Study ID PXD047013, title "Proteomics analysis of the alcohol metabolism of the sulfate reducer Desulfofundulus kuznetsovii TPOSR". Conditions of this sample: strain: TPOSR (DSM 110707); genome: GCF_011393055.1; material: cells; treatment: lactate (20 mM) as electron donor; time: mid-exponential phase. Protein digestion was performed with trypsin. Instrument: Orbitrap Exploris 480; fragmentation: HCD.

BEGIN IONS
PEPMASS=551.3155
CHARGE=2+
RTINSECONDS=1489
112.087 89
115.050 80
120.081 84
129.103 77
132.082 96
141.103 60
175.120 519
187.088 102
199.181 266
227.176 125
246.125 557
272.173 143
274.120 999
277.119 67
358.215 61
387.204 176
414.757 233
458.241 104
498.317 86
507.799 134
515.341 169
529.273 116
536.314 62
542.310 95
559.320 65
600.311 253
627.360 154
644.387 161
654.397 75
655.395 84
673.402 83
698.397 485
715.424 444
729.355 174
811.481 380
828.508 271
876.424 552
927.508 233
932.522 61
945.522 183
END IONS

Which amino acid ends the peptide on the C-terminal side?
Arginine, R.

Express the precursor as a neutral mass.
Result 1100.616 Da; calc: (m/z − 1.00728) × 2.

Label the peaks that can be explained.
{"274.120": "b(2)", "246.125": "a(2)", "175.120": "y(1)", "698.397": "y(6)-NH3", "715.424": "y(6)", "811.481": "y(7)-NH3", "828.508": "y(7)", "414.757": "y(7)^2", "927.508": "b(8)", "387.204": "b(3)", "515.341": "y(4)", "644.387": "y(5)", "627.360": "y(5)-NH3", "507.799": "y(8)^2", "458.241": "b(4)", "542.310": "precursor-H2O^2", "112.087": "imm(R-NH3)", "498.317": "y(4)-NH3", "358.215": "y(6)^2"}

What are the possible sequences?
{"SWIAEAIRR": "99%"}